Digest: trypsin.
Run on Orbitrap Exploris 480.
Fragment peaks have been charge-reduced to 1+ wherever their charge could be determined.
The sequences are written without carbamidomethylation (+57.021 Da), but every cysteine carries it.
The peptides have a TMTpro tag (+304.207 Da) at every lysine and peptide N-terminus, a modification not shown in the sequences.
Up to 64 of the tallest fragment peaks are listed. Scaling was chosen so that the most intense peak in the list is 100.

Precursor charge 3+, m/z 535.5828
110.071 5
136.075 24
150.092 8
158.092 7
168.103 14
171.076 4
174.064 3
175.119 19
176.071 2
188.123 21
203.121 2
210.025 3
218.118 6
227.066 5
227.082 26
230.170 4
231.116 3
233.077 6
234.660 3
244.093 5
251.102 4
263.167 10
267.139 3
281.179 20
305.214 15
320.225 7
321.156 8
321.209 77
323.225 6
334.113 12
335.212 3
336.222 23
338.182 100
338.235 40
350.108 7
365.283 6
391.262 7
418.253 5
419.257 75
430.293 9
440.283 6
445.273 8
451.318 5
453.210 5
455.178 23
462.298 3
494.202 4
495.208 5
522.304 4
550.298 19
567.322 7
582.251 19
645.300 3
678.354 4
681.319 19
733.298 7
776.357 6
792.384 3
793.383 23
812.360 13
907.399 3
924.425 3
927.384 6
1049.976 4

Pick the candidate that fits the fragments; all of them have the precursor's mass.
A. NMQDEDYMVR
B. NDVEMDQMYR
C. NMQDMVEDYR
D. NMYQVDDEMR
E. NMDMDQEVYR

Answer: C, NMQDMVEDYR. Matched b and y fragment ions: 8 for A, 3 for B, 12 for C, 3 for D and 4 for E.

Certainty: 99%
Annotation: 136.075 imm. Y, 158.092 y1-NH3, 175.119 y1, 203.121 int MV-CO, 231.116 int MV, 244.093 int QD, 305.214 tag ion, 321.156 y2-NH3, 338.182 y2, 391.262 a1, 419.257 b1, 453.210 y3, 522.304 a2, 550.298 b2, 582.251 y4, 678.354 b3, 681.319 y5, 776.357 b4-NH3, 793.383 b4, 812.360 y6, 907.399 b5-NH3, 924.425 b5, 927.384 y7